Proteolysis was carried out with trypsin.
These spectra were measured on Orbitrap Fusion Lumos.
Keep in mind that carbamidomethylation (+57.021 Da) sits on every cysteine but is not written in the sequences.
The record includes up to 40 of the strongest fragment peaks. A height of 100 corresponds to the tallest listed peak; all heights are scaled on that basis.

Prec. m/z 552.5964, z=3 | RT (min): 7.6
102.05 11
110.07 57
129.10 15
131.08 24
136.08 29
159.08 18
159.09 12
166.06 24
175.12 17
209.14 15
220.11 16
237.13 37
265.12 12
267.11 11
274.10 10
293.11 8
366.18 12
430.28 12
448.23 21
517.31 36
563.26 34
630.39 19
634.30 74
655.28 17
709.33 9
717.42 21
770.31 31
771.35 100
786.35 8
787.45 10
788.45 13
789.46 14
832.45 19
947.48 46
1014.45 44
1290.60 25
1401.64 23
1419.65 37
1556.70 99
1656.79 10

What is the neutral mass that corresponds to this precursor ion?
1654.767 Da = 3 × (m/z − 1.00728).

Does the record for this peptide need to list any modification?
No modifications to list.

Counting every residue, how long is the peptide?
Peptide length = 13 residues.

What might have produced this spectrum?
VHEYLGWHADCIR
Reliability: confident, 99%

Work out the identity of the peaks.
- 771.35: y6
- 1556.70: y12
- 634.30: y5
- 110.07: immonium H
- 1014.45: y8
- 237.13: b2
- 1419.65: y11
- 563.26: y4
- 136.08: immonium Y
- 1290.60: y10
- 1401.64: y11-H2O
- 448.23: y3
- 175.12: y1
- 209.14: a2
- 366.18: b3
- 265.12: b4++
- 159.09: immonium W
- 267.11: internal HE
- 102.05: immonium E
- 293.11: internal EY

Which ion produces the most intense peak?
The m/z 771.35 peak is y6, meaning the last 6 residues (HADCIR), charge 1+.